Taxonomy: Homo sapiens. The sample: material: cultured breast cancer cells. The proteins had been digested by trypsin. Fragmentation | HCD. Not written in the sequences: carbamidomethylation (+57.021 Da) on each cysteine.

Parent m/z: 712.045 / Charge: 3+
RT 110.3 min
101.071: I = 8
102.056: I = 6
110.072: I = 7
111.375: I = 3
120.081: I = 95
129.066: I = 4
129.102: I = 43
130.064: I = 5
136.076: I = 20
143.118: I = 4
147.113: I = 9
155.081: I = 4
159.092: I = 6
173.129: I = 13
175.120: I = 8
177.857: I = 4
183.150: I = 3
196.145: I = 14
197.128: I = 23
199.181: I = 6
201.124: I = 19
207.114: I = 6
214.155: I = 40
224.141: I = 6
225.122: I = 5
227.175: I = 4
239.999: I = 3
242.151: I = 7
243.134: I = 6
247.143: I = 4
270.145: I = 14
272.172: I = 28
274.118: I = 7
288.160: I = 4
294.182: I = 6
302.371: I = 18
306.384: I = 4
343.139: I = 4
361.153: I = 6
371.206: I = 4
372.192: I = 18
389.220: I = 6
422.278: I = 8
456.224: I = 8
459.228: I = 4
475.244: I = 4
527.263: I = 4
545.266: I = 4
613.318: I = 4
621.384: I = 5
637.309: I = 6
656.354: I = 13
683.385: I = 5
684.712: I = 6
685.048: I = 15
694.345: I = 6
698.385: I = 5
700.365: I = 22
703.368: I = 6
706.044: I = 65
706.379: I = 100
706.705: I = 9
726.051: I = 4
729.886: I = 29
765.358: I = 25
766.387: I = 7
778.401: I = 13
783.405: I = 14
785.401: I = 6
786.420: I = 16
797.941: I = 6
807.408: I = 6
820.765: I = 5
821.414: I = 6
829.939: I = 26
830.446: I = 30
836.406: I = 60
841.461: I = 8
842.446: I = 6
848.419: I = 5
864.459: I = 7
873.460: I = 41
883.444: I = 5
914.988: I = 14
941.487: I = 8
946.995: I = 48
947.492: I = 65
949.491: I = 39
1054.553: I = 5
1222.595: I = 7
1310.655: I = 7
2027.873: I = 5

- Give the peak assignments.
  147.113 -> y1 +K, 294.182 -> y2 +F, 422.278 -> y3 +K, 941.487 -> y7, 1054.553 -> y8 +L, 656.354 -> y11^2+ +SGI, 729.886 -> y12^2+ +F, 786.420 -> y13^2+ +L, 829.939 -> y14^2+ +S, 873.460 -> y15^2+ +S, 946.995 -> y16^2+ +F, 242.151 -> b2 +QL, 389.220 -> b3 +F, 129.102 -> y1-H2O, 797.941 -> y14-CH4SO^2+, 841.461 -> y15-CH4SO^2+, 864.459 -> y15-H2O^2+, 224.141 -> b2-H2O, 225.122 -> b2-NH3, 371.206 -> b3-H2O, 372.192 -> b3-NH3, 459.228 -> b4-NH3, 545.266 -> b5-H2O, 949.491 -> b9-H2O, 848.419 -> b15-NH3^2+, 101.071 -> a1, 214.155 -> a2, 706.044 -> precursor-H2O^3+, 706.379 -> precursor-NH3^3+, 173.129 -> internal SL-CO, 199.181 -> internal IL-CO, 201.124 -> internal SL, 227.175 -> internal IL, 102.056 -> Imm-E, 120.081 -> Imm-F, 830.446 -> y14^2+ M+1, 947.492 -> y16^2+ M+1

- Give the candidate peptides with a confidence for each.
  QLFSSLFSGILKEM[Oxidation]DKFK
Estimated probability: 0.99
Competing matches: none in contention